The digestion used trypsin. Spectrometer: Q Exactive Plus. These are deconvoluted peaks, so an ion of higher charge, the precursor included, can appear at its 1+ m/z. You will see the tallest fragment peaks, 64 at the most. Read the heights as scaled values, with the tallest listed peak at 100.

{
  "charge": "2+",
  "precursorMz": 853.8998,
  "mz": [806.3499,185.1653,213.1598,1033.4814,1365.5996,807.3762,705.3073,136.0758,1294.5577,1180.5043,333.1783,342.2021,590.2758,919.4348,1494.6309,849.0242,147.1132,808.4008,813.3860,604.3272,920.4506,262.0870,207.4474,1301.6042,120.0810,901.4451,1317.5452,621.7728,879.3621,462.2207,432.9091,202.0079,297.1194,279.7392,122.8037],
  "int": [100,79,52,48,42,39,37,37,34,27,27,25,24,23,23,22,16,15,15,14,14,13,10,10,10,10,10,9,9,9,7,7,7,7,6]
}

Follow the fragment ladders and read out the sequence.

From precursor m/z 853.8998 and charge 2+, the neutral mass comes to 1705.785 Da.

y ladder, read from the C-terminal end, beginning with water plus a proton (19.018):
y1 147.1132: +128.0954 = K
y? 333.1783: +186.0651 = maybe W, or A + D, or E + G; order not shown
y? 462.2207: +129.0424 = E
y? 590.2758: +128.0551 = Q
y? 705.3073: +115.0315 = D
y? 806.3499: +101.0426 = T
y? 919.4348: +113.0849 = L/I
y? 1033.4814: +114.0466 = N
y? 1180.5043: +147.0229 = M(+15.99)
y? 1294.5577: +114.0534 = N
y? 1365.5996: +71.0419 = A
y? 1494.6309: +129.0313 = E
Mass difference, last y ion to MH+: 212.16 = maybe L/I + V; order not shown

Take a proton (1.007) as the start and read the b series from the N-terminus:
b2 213.1598: +212.1525 = maybe L/I + V; order not shown
b3 342.2021: +129.0423 = E
b? 901.4451: +559.2430 = an open gap

So far the sequence reads [212.1525 Da]EANM(+15.99)NLTDQE[186.0651 Da]K, with masses in place of the unread parts. Leu and Ile weigh the same, so both are written L.

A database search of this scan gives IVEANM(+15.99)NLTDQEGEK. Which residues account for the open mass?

212.1525: IV, 212.152 by calculation
186.0651: GE, 186.064 by calculation
The whole peptide comes to 1705.783 Da, against 1705.785 measured.

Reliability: near certain
Ions assigned:
- 147.1132: y1
- 185.1653: a2
- 213.1598: b2
- 262.0870: internal-NM(+15.99)
- 333.1783: y3
- 342.2021: b3
- 462.2207: y4
- 590.2758: y5
- 705.3073: y6
- 806.3499: y7
- 901.4451: b8
- 919.4348: y8
- 1033.4814: y9
- 1180.5043: y10
- 1294.5577: y11
- 1301.6042: y12-CH4SO
- 1365.5996: y12
- 1494.6309: y13